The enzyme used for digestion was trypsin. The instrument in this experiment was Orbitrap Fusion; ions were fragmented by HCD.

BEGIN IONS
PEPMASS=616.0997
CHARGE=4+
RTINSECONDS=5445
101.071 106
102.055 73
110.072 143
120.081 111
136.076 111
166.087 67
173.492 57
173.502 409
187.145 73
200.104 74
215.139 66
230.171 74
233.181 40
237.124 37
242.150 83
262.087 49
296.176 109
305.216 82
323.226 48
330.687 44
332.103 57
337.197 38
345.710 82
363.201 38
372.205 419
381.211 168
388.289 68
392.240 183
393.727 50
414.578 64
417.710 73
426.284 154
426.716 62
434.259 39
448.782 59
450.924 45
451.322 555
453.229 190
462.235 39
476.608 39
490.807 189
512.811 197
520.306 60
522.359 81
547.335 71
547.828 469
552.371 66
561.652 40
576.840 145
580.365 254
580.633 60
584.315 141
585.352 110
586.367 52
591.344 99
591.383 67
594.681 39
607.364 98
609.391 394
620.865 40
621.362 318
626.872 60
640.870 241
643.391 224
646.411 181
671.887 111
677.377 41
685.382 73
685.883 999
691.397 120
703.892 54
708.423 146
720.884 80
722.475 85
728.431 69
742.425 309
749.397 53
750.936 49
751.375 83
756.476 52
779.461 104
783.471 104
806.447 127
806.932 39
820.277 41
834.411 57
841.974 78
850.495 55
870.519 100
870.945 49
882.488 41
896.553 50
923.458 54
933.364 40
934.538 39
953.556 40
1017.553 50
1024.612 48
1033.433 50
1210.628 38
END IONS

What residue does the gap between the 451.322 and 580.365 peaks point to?
The difference is 129.043, which corresponds to glutamate (E), residue mass 129.043.

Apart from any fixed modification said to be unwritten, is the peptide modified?
Yes, the peptide has a TMTpro tag on the N-terminus, a TMTpro tag on K2 and a TMTpro tag on K13.

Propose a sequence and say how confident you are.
{"[TMTpro]-NK[TMTpro]ENFELQAAQEK[TMTpro]": "99%"}

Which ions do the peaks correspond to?
b6^2+ (685.883) | y1 (451.322) | b4^2+ (547.828) | b5^2+ (621.362) | b7^2+ (742.425) | y2 (580.365) | b3^2+ (490.807) | b2^2+ (426.284) | y3 (708.423) | y3-17 (691.397) | imm F (120.081) | imm Q (101.071) | y4 (779.461) | tag ion (305.216) | y3-18^2+ (345.710) | b9^2+ (841.974) | imm E (102.055) | y5 (850.495) | b6-17^2+ (677.377)
Likely also present: [TMTpro]-EIVHIQAGQC[Carbamidomethyl]GNQIGTK[TMTpro] [z=4] - y2 (552.371) | y3 (609.391) | b3 (646.411) | y4 (722.475) | b4 (783.471) | b5 (896.553) | b6 (1024.612)